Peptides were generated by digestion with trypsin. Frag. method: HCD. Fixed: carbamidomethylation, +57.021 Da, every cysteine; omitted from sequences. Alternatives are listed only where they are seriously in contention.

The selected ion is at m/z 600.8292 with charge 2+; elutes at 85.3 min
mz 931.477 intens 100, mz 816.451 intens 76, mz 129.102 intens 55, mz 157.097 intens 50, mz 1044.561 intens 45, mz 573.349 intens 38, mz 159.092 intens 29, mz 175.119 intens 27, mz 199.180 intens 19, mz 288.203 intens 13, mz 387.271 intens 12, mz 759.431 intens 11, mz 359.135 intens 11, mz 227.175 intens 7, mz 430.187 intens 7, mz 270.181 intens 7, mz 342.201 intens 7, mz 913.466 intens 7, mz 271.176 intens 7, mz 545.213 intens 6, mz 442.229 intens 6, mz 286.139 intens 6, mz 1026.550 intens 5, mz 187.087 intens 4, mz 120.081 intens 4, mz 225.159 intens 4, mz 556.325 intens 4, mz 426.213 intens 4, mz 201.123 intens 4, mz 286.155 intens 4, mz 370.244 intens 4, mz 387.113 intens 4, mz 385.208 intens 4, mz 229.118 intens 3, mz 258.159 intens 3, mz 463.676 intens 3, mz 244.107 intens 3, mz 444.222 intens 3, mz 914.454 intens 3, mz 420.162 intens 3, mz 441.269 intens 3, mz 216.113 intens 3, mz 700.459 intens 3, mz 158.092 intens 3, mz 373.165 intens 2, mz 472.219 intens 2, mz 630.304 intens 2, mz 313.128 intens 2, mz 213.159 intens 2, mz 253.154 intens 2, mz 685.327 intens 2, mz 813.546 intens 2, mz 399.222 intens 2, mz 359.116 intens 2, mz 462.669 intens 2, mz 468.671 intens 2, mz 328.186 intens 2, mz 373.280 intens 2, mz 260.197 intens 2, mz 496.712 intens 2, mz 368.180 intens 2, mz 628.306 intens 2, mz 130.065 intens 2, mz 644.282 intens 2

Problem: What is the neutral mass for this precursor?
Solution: M = (m/z − 1.00728) × 2 = 1199.644 Da.

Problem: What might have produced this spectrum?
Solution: [Carbamyl]-LLDGWWVIR
Reliability: very high

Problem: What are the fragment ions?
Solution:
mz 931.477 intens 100 y7, mz 816.451 intens 76 y6, mz 129.102 intens 55 a1, mz 157.097 intens 50 b1, mz 1044.561 intens 45 y8, mz 573.349 intens 38 y4, mz 159.092 intens 29 immonium W, mz 175.119 intens 27 y1, mz 199.180 intens 19 n/a, mz 288.203 intens 13 y2, mz 387.271 intens 12 y3, mz 759.431 intens 11 y5, mz 359.135 intens 11 int DGW, mz 227.175 intens 7 n/a, mz 430.187 intens 7 int GWW, mz 270.181 intens 7 b2, mz 342.201 intens 7 n/a, mz 913.466 intens 7 n/a, mz 271.176 intens 7 y2-NH3, mz 545.213 intens 6 int DGWW, mz 442.229 intens 6 b4, mz 286.139 intens 6 int LDG, mz 1026.550 intens 5 n/a, mz 187.087 intens 4 n/a, mz 120.081 intens 4 n/a, mz 225.159 intens 4 n/a, mz 556.325 intens 4 y4-NH3, mz 426.213 intens 4 n/a, mz 201.123 intens 4 int LD-CO, mz 286.155 intens 4 int WV, mz 370.244 intens 4 y3-NH3, mz 387.113 intens 4 n/a, mz 385.208 intens 4 b3, mz 229.118 intens 3 int LD, mz 258.159 intens 3 int WV-CO, mz 463.676 intens 3 n/a, mz 244.107 intens 3 int GW, mz 444.222 intens 3 n/a, mz 914.454 intens 3 y7-NH3, mz 420.162 intens 3 n/a, mz 441.269 intens 3 n/a, mz 216.113 intens 3 int GW-CO, mz 700.459 intens 3 n/a, mz 158.092 intens 3 y1-NH3, mz 373.165 intens 2 int WW, mz 472.219 intens 2 int LDGW, mz 630.304 intens 2 n/a, mz 313.128 intens 2 n/a, mz 213.159 intens 2 int VI, mz 253.154 intens 2 n/a, mz 685.327 intens 2 n/a, mz 813.546 intens 2 n/a, mz 399.222 intens 2 n/a, mz 359.116 intens 2 n/a, mz 462.669 intens 2 n/a, mz 468.671 intens 2 n/a, mz 328.186 intens 2 n/a, mz 373.280 intens 2 n/a, mz 260.197 intens 2 n/a, mz 496.712 intens 2 n/a, mz 368.180 intens 2 n/a, mz 628.306 intens 2 b5, mz 130.065 intens 2 n/a, mz 644.282 intens 2 n/a

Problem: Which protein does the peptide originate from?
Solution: Putative neutrophil cytosol factor 1B (NCF1B, A6NI72), residues 260 to 268 (shared; other genes: 2).

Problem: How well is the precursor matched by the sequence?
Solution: Referenced to the computed m/z of 600.8298, the error is -1.1 ppm.

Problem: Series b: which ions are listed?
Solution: b1, b2, b3, b4 and b5.

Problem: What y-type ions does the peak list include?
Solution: y1, y2, y3, y4, y5, y6, y7 and y8.